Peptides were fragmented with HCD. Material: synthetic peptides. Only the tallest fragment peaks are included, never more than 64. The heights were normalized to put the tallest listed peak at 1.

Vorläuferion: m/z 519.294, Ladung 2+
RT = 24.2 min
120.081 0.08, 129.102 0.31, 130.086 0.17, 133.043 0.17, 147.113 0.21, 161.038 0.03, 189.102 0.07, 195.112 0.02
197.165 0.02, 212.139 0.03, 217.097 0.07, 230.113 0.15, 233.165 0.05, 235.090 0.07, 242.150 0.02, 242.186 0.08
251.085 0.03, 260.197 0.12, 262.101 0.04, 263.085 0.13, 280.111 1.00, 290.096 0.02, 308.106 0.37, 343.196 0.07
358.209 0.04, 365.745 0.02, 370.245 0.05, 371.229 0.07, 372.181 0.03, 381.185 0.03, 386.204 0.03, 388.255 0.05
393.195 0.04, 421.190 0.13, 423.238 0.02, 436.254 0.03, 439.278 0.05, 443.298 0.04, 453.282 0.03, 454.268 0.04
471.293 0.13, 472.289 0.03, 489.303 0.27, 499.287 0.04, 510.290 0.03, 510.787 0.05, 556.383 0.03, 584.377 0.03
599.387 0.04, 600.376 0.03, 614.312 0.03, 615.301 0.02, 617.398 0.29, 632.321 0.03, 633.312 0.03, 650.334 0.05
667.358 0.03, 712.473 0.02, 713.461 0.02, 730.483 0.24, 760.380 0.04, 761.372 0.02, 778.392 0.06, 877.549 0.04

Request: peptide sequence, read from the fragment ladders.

In neutral form, the 2+ precursor at m/z 519.294 has a mass of 1036.573 Da.

The y series goes from the C-terminus, and its starting value is water plus a proton (19.018):
y1 147.113: +128.095 = K
y2 260.197: +113.084 = L/I
y3 388.255: +128.058 = Q
y4 489.303: +101.048 = T
y5 617.398: +128.095 = K
y6 730.483: +113.085 = L/I
y7 877.549: +147.066 = F
From the end of the y ladder to the whole peptide (MH+): 160.03 = C(+57.02)

Reading from the N-terminal end, the b series starts at a proton (1.007):
b2 308.106: +307.099 = a gap, perhaps C(+57.02) + F
b3 421.190: +113.084 = L/I
b5 650.334: +229.144 = a gap, perhaps K + T
b6 778.392: +128.058 = Q
Between the last b ion and the whole peptide (MH+ - H2O): 241.18 = a gap, perhaps K + L/I

Matched peptide: C[Carbamidomethyl]FIKTQIK. Calculated mass: 1036.574 Da. Note that the steps do not separate L from I.

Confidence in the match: high, 99%
Explained peaks: 120.081 Imm-F, 129.102 y1-H2O, 130.086 y1-NH3, 133.043 a1, 147.113 y1, 230.113 internal TQ, 242.150 internal QI, 242.186 y2-H2O, 260.197 y2, 280.111 a2, 290.096 b2-H2O, 308.106 b2, 343.196 internal TQI, 358.209 internal KTQ, 365.745 y6(2+), 370.245 y3-H2O, 371.229 y3-NH3, 381.185 b6-NH3(2+), 388.255 y3, 393.195 a3, 421.190 b3, 439.278 y7(2+), 471.293 y4-H2O, 489.303 y4, 510.290 precursor-H2O(2+), 599.387 y5-H2O, 600.376 y5-NH3, 617.398 y5, 632.321 b5-H2O, 633.312 b5-NH3, 650.334 b5, 712.473 y6-H2O, 713.461 y6-NH3, 730.483 y6, 760.380 b6-H2O, 761.372 b6-NH3, 778.392 b6, 877.549 y7